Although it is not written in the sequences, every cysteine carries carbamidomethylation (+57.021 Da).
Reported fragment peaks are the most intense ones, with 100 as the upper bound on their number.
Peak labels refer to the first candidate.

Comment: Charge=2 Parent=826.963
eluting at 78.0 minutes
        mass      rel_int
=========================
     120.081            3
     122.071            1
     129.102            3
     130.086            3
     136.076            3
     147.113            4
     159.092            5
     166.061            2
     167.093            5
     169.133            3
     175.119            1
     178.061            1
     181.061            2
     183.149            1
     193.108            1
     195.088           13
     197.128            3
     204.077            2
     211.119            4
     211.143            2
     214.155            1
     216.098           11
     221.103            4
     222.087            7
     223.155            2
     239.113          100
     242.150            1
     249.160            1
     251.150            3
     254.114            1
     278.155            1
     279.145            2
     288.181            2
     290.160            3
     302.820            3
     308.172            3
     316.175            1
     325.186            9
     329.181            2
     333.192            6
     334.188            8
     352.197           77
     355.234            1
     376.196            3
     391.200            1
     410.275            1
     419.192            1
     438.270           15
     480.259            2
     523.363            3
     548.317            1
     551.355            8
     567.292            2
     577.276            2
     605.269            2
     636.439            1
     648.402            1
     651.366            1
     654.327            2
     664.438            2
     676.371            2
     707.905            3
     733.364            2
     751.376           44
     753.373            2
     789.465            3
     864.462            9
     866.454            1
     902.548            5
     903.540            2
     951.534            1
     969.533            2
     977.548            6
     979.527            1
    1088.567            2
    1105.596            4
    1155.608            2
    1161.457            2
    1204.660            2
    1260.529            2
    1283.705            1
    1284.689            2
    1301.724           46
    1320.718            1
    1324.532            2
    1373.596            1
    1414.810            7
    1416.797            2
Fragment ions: 147.113 -> y1, 333.192 -> y2, 480.259 -> y3, 567.292 -> y4, 654.327 -> y5, 751.376 -> y6, 864.462 -> y7, 977.548 -> y8, 1105.596 -> y9, 1204.660 -> y10, 1301.724 -> y11, 651.366 -> y11 2+, 1414.810 -> y12, 707.905 -> y12 2+, 239.113 -> b2, 352.197 -> b3, 548.317 -> b5, 676.371 -> b6, 789.465 -> b7, 902.548 -> b8, 1320.718 -> b12, 129.102 -> y1-H2O, 130.086 -> y1-NH3, 733.364 -> y6-H2O, 1088.567 -> y9-NH3, 1283.705 -> y11-H2O, 1284.689 -> y11-NH3, 221.103 -> b2-H2O, 334.188 -> b3-H2O, 211.119 -> a2, 169.133 -> int PV-CO, 183.149 -> int LP-CO, 197.128 -> int PV, 211.143 -> int LP, 214.155 -> int QL-CO, 223.155 -> int HL-CO, 242.150 -> int QL, 251.150 -> int HL, 325.186 -> int PVQ, 355.234 -> int QLL, 419.192 -> int PSSF, 438.270 -> int LPVQ, 551.355 -> int PVQLL, 605.269 -> int PSSFW, 648.402 -> int PVQLLP, 120.081 -> F immonium, 159.092 -> W immonium
Putative IDs: {"THLPVQLLPSSFWK": 0.99}
Modifications: none | Molecular formula: C80H121N19O19 | Monoisotopic mass: 1651.9086 Da | Neutral mass: 1651.911 Da

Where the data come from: The sample originates from Mus musculus. Protease: trypsin. Fragmentation | HCD.